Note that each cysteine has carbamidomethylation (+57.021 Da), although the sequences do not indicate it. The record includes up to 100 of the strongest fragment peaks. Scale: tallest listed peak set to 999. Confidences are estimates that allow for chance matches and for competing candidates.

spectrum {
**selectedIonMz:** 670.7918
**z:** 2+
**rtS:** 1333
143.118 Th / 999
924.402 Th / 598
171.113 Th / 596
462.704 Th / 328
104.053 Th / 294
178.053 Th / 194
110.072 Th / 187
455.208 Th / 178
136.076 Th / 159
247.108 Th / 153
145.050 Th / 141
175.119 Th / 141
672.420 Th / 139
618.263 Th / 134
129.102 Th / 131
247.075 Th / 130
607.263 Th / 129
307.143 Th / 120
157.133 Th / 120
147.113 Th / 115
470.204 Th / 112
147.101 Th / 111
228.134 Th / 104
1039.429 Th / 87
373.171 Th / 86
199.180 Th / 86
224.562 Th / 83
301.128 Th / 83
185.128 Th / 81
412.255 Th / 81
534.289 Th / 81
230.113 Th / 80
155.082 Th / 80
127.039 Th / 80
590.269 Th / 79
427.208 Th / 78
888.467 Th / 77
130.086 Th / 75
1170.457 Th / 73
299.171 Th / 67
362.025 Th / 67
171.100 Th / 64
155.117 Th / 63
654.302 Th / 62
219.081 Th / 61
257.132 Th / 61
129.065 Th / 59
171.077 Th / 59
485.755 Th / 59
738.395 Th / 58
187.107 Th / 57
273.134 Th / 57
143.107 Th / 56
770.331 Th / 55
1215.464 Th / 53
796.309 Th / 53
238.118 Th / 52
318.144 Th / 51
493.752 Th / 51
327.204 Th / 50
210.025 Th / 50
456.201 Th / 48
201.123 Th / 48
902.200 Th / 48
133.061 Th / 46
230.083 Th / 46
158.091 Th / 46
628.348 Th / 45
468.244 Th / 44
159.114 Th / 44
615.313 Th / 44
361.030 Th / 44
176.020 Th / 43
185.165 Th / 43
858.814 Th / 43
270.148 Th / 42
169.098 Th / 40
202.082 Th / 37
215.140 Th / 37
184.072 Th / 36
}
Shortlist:
- AVMDPGYHYCK (almost certain)
Precursor error: +0.1 ppm
Explained intensity: 54%
Stretches of unproven order: A1-V2, P5-G6
Peak identities:
immonium M: 104.053
immonium H: 110.072
y1-18: 129.102
y1-17: 130.086
immonium Y: 136.076
a2: 143.118
y1: 147.113
internal-PG: 155.082
b2: 171.113
internal-MD-28: 219.081
internal-MD: 247.075
internal-YH-28: 273.134
internal-YH: 301.128
y2: 307.143
internal-PGY: 318.144
y7(2+): 462.704
y3: 470.204
y4: 607.263
internal-PGYHY: 618.263
y5: 770.331
y7: 924.402
y8: 1039.429
y9: 1170.457

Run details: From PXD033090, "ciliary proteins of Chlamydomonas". The sample comes from Chlamydomonas reinhardtii. Sample details: strain: 21gr (CC-1690, mt+); genotype: wild type; material: cilia. Digestion: trypsin. The instrument was Q Exactive HF, and the fragmentation method was HCD.